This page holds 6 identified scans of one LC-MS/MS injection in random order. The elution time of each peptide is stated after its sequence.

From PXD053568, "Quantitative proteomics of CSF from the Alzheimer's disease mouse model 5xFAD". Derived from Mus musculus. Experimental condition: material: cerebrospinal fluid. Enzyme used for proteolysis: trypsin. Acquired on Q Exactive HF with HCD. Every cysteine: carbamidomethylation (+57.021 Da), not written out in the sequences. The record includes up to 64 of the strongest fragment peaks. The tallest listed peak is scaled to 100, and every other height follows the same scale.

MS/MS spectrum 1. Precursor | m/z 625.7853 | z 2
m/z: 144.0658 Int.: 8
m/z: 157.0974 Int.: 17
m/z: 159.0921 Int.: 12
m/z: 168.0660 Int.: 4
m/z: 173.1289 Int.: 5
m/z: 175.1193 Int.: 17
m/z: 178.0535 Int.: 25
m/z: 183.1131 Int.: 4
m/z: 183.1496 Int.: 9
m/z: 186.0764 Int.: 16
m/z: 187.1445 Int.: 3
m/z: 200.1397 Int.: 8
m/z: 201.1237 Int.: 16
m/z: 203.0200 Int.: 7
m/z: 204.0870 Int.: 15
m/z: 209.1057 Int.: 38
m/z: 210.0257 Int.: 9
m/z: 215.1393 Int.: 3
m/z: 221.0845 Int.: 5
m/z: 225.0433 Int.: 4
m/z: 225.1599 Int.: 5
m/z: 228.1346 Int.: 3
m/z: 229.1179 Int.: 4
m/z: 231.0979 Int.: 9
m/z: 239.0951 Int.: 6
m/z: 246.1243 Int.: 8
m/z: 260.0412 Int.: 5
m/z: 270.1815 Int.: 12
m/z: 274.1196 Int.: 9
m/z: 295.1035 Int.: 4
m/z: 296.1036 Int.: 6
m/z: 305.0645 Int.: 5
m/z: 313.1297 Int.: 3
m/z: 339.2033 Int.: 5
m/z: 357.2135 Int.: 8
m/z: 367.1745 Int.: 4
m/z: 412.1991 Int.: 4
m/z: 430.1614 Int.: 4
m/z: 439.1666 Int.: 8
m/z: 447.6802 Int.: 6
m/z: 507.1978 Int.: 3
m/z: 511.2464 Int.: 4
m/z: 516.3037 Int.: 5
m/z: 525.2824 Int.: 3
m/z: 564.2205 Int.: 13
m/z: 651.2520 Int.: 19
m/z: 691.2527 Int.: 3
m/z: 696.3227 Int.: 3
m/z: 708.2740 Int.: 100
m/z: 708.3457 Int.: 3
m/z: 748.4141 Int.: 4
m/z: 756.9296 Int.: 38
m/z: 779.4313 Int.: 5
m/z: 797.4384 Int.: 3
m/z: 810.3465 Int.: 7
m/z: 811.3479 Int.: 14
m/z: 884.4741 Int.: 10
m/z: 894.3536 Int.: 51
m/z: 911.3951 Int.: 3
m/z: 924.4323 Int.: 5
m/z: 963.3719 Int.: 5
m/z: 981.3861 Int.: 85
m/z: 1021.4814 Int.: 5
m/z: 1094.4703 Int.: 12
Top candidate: GVISWGSGCGDR
ID confidence: 99%
Also possible: none
Fragment assignments: 157.0974 -> b2 | 159.0921 -> immonium W | 173.1289 -> internal IS-CO | 175.1193 -> y1 | 183.1131 -> internal IS-H2O | 201.1237 -> internal IS | 246.1243 -> internal SW-CO | 270.1815 -> b3 | 274.1196 -> internal SW | 339.2033 -> b4-H2O | 357.2135 -> b4 | 439.1666 -> y8-NH3^2 | 447.6802 -> y8^2 | 507.1978 -> y4 | 525.2824 -> b5-H2O | 564.2205 -> y5 | 651.2520 -> y6 | 691.2527 -> y7-NH3 | 708.2740 -> y7 | 894.3536 -> y8 | 963.3719 -> y9-H2O | 981.3861 -> y9 | 1094.4703 -> y10
RT: 53.5 min

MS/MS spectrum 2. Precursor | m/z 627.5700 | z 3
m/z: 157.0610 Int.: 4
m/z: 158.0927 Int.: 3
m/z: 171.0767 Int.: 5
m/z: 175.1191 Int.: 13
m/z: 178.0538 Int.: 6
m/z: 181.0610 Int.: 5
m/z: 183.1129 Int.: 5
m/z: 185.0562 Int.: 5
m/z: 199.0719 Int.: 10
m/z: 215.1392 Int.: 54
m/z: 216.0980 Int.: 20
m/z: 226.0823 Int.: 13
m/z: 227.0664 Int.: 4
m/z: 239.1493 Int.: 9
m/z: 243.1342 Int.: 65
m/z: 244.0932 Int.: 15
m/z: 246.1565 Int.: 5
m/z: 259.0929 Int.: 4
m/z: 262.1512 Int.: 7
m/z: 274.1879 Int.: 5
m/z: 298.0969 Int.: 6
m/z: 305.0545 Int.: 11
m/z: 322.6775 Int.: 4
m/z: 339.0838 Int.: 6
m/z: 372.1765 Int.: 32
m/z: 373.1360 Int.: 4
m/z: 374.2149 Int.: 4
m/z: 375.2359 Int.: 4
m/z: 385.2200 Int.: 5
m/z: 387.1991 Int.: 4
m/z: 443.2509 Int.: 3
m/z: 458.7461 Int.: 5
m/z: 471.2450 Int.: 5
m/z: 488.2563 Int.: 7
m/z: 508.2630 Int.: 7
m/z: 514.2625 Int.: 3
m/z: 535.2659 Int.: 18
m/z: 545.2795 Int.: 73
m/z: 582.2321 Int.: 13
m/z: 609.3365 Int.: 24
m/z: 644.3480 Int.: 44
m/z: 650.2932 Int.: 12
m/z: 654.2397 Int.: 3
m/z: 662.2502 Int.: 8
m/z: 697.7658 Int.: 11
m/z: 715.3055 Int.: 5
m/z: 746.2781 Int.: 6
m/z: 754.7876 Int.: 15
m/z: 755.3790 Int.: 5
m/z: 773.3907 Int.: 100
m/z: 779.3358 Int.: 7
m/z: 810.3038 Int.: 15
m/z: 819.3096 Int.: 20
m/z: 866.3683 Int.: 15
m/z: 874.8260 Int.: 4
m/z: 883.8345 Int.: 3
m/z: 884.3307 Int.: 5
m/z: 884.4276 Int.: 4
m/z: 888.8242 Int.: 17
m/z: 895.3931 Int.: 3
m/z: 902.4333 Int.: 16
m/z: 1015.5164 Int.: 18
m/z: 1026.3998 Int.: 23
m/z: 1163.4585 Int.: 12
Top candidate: NEENACHCSEDCLSR
ID confidence: 99%
Also possible: none
Fragment assignments: 158.0927 -> y1-NH3 | 175.1191 -> y1 | 216.0980 -> a2 | 226.0823 -> b2-H2O | 227.0664 -> b2-NH3 | 244.0932 -> b2 | 262.1512 -> y2 | 373.1360 -> b3 | 375.2359 -> y3 | 535.2659 -> y4 | 582.2321 -> y9^2 | 650.2932 -> y5 | 662.2502 -> y10^2 | 697.7658 -> y11^2 | 746.2781 -> y12-NH3^2 | 754.7876 -> y12^2 | 779.3358 -> y6 | 810.3038 -> y13-H2O^2 | 819.3096 -> y13^2 | 866.3683 -> y7 | 874.8260 -> y14-H2O^2 | 883.8345 -> y14^2 | 884.3307 -> y14^2 iso1 | 1026.3998 -> y8 | 1163.4585 -> y9
RT: 20.2 min

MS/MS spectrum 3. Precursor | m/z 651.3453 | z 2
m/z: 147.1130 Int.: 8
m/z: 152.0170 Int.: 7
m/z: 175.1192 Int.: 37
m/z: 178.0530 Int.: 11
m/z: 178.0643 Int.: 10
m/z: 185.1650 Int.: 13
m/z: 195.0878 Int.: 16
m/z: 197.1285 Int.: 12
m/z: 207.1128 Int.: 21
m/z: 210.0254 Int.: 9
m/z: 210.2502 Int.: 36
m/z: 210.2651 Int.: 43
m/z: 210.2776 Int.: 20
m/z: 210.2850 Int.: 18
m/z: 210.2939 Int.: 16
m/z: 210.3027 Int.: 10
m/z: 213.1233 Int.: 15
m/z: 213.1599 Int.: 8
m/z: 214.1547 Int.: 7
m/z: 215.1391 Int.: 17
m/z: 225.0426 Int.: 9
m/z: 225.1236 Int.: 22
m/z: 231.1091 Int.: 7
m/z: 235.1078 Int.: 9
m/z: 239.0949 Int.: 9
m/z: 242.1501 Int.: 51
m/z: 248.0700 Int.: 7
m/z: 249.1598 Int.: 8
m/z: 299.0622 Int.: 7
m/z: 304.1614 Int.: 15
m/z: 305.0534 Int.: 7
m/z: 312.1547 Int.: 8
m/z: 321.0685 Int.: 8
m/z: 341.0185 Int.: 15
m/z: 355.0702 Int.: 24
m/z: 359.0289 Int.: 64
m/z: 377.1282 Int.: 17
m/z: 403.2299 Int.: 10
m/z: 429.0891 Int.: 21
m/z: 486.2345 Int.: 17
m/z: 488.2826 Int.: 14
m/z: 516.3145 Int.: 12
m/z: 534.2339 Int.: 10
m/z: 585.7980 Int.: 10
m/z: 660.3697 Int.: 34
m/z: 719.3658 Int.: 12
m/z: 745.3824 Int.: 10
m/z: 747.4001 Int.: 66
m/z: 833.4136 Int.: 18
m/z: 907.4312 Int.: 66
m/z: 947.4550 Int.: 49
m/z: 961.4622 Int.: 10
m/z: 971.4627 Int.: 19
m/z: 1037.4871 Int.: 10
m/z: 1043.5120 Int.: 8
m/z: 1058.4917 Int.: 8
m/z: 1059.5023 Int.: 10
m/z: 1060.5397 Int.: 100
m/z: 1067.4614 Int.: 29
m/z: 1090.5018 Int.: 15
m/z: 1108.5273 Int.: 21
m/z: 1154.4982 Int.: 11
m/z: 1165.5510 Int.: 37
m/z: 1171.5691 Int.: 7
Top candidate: IQINNSENTLR
ID confidence: 99%
Also possible: none
Fragment assignments: 175.1192 -> y1 | 214.1547 -> a2 | 225.1236 -> b2-NH3 | 242.1501 -> b2 | 585.7980 -> y10-H2O^2 | 719.3658 -> y6 | 833.4136 -> y7 | 947.4550 -> y8 | 1043.5120 -> y9-NH3 | 1060.5397 -> y9 | 1171.5691 -> y10-NH3
RT: 42.1 min

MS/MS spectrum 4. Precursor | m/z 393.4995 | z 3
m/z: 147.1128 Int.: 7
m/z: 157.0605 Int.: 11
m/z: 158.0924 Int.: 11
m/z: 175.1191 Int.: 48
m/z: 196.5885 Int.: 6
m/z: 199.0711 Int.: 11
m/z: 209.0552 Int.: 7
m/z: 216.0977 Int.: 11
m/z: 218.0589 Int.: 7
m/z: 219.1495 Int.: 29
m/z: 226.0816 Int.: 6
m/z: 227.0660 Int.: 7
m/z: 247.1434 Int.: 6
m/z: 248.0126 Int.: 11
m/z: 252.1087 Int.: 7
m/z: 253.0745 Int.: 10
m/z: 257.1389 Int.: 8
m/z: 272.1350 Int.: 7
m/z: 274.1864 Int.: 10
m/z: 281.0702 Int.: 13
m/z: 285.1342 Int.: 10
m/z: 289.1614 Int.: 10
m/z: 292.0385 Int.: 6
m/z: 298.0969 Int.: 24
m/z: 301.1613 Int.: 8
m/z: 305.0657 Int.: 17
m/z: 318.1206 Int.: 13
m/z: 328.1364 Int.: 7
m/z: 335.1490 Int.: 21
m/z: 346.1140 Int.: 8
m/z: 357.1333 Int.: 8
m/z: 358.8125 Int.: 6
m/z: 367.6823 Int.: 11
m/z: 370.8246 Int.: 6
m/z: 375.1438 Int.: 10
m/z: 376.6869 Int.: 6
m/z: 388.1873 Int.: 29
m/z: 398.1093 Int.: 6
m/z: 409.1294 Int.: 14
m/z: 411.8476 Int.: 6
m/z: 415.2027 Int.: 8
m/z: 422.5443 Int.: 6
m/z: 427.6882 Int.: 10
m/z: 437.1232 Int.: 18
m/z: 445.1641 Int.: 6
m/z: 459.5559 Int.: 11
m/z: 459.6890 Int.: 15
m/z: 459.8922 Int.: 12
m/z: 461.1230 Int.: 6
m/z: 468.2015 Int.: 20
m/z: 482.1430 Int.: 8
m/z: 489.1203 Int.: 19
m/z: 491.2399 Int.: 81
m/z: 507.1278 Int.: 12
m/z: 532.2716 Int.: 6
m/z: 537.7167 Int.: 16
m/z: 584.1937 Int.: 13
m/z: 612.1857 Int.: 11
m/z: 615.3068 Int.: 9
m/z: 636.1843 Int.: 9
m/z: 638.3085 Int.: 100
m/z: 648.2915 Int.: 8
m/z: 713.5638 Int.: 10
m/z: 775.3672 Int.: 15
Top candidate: NECHFVGCR
ID confidence: 99%
Also possible: none
Fragment assignments: 158.0924 -> y1-NH3 | 175.1191 -> y1 | 196.5885 -> y3^2 | 216.0977 -> a2 | 218.0589 -> internal GC | 219.1495 -> internal FV-CO | 226.0816 -> b2-H2O | 227.0660 -> b2-NH3 | 247.1434 -> internal FV | 257.1389 -> internal HF-CO | 285.1342 -> internal HF | 298.0969 -> internal CH | 318.1206 -> y2-NH3 | 335.1490 -> y2 | 375.1438 -> y3-NH3 | 388.1873 -> y6^2 | 445.1641 -> internal CHF | 459.6890 -> y7-NH3^2 | 468.2015 -> y7^2 | 491.2399 -> y4 | 638.3085 -> y5 | 775.3672 -> y6
RT: 21.3 min

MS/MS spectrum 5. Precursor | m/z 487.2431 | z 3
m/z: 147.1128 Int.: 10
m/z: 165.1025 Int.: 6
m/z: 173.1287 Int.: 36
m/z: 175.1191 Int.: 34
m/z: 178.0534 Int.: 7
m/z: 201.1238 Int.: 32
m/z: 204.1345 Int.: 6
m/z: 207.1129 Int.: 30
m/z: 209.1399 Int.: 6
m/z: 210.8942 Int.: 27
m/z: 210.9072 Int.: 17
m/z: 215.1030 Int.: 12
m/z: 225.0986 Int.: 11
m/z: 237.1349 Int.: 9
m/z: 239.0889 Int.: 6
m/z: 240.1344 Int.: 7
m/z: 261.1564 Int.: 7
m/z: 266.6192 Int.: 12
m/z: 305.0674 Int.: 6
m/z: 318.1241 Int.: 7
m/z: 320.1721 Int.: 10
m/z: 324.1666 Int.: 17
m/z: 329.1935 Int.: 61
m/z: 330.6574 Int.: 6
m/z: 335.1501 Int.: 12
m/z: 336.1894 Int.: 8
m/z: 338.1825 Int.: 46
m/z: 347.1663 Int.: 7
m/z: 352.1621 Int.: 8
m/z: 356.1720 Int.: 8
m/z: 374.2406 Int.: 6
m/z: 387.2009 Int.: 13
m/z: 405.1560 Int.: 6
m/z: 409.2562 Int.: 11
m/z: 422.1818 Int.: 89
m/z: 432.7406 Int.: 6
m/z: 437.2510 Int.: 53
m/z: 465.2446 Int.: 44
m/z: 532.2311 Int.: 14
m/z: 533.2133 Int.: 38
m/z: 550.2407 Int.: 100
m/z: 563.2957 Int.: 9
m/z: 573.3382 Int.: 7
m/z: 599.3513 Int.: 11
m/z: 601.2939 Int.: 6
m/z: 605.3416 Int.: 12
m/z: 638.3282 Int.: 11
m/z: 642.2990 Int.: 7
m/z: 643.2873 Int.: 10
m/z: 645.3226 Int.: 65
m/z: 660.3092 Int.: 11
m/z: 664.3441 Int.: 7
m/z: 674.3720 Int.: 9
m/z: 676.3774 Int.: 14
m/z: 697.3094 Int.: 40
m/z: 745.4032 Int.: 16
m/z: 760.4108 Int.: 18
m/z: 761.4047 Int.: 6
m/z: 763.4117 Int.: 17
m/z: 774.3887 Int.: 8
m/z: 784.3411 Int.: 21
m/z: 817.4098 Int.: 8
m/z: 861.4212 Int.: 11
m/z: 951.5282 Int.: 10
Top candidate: ISHVPAASFQSCR
ID confidence: 99%
Also possible: none
Fragment assignments: 173.1287 -> a2 | 175.1191 -> y1 | 201.1238 -> b2 | 209.1399 -> internal HV-CO | 225.0986 -> internal SH | 237.1349 -> internal HV | 240.1344 -> internal PAA | 266.6192 -> y4-H2O^2 | 318.1241 -> y2-NH3 | 320.1721 -> b3-H2O | 324.1666 -> internal SHV | 335.1501 -> y2 | 338.1825 -> b3 | 405.1560 -> y3-NH3 | 409.2562 -> a4 | 422.1818 -> y3 | 437.2510 -> b4 | 532.2311 -> y4-H2O | 533.2133 -> y4-NH3 | 550.2407 -> y4 | 605.3416 -> b6 | 676.3774 -> b7 | 697.3094 -> y5 | 745.4032 -> b8-H2O | 763.4117 -> b8 | 784.3411 -> y6
RT: 39.9 min

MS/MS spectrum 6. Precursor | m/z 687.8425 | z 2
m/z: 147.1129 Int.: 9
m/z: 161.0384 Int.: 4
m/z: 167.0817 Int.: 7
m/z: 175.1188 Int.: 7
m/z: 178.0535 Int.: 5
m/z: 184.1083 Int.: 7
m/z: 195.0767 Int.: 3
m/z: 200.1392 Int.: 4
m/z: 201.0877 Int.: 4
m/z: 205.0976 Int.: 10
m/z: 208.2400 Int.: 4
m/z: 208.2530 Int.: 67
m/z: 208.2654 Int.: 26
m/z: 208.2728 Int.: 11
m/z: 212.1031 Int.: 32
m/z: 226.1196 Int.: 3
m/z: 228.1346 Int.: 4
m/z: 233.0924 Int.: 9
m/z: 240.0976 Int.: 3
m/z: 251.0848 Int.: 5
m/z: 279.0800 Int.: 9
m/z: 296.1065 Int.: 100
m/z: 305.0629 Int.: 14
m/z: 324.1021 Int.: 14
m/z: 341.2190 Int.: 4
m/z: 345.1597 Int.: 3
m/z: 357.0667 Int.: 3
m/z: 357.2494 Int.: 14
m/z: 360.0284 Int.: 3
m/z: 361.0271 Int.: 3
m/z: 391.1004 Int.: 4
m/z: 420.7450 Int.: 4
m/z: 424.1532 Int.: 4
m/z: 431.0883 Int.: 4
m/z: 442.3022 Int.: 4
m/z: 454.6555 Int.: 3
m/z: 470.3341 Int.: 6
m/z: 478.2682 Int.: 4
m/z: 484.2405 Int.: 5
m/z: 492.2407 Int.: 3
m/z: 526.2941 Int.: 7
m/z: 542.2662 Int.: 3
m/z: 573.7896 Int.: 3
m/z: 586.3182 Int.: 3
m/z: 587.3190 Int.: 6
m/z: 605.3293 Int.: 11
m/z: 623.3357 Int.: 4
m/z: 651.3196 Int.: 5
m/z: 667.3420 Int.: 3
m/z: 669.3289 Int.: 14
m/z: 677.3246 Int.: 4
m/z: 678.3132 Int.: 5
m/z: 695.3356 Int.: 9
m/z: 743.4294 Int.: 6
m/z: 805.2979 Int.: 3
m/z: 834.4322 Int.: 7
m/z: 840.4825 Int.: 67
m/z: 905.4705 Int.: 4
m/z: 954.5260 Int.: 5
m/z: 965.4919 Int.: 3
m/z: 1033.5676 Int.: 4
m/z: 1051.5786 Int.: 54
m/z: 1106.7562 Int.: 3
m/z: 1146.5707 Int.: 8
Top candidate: CYPNPGSELPLK
ID confidence: 99%
Also possible: none
Fragment assignments: 147.1129 -> y1 | 184.1083 -> internal PN-CO | 212.1031 -> internal PN | 296.1065 -> a2 | 324.1021 -> b2 | 357.2494 -> y3 | 420.7450 -> y8^2 | 470.3341 -> y4 | 484.2405 -> internal PGSEL | 526.2941 -> y10^2 | 743.4294 -> y7 | 840.4825 -> y8 | 954.5260 -> y9 | 1033.5676 -> y10-H2O | 1051.5786 -> y10
RT: 66.8 min